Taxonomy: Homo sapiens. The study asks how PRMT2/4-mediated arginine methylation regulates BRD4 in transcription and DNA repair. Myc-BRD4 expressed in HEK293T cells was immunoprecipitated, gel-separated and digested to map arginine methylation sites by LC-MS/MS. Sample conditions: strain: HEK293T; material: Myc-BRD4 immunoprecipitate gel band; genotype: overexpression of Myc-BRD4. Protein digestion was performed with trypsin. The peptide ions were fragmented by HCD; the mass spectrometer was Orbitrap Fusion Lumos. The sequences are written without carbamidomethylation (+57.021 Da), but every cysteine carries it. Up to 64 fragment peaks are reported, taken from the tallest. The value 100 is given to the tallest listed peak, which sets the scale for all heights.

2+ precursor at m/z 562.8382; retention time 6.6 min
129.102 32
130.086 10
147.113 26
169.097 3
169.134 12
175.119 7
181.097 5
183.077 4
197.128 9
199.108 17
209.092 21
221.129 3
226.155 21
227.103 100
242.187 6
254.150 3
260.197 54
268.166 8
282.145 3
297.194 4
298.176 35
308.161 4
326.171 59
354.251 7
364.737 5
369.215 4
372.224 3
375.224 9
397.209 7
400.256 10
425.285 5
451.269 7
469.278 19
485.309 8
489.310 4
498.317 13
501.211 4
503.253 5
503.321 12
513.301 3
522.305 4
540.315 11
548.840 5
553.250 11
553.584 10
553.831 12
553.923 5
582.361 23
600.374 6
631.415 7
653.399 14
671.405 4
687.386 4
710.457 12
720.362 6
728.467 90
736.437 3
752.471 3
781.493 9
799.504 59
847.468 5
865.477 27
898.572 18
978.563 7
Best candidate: (+27.99)-TPVAPKKDLK
Chance of being right: 0.75
Next best: T(+27.99)PVAPKKDLK 0.10
Protein: Bromodomain-containing protein 4 (BRD4, O60885) | Location: 1186-1195 | Observed mass: 1123.662 Da
Ions assigned for the leading candidate:
227.103	b2
728.467	y6
799.504	y7
326.171	b3
260.197	y2
298.176	a3
129.102	y1-H2O
865.477	b8
147.113	y1
582.361	internal-PKKDL
209.092	b2-H2O
226.155	internal-PK
469.278	internal-PKKD
898.572	y8
199.108	a2
498.317	y9^2+
169.134	internal-PV-CO
503.321	y4
553.831	prec-H2O^2+
710.457	y6-H2O
130.086	y1-NH3
400.256	y7^2+
197.128	internal-PV
781.493	y7-H2O
375.224	y3
485.309	y4-H2O
268.166	internal-PVA
978.563	b9
397.209	b4
631.415	y5
354.251	internal-PKK
242.187	y2-H2O
847.468	b8-H2O
364.737	y6^2+
425.285	internal-APKK
297.194	internal-APK
489.310	y9-H2O^2+
308.161	b3-H2O
369.215	a4
372.224	internal-KKD
169.097	internal-AP